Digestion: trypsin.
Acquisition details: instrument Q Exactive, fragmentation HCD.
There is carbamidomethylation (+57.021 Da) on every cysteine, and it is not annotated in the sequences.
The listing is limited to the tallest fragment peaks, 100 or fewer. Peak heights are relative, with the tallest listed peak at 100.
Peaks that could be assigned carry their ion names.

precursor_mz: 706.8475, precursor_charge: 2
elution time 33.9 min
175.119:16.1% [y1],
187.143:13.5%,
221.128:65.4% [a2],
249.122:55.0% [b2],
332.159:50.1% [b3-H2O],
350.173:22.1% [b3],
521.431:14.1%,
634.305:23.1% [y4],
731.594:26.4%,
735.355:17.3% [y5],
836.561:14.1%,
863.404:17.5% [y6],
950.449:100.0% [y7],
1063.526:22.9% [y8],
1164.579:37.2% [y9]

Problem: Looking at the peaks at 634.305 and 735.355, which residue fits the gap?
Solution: They sit 101.050 apart, and that matches threonine (T) (residue mass 101.048).

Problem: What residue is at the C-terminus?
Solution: R, that is, arginine.

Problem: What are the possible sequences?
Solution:
1. TFTISQTGK(+114.04)CR, 0.90

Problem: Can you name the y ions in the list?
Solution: y1, y4, y5, y6, y7, y8 and y9.

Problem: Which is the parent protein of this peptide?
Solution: E3 ubiquitin-protein ligase RFWD3 (Rfwd3, Q8CIK8), residues 441 to 451.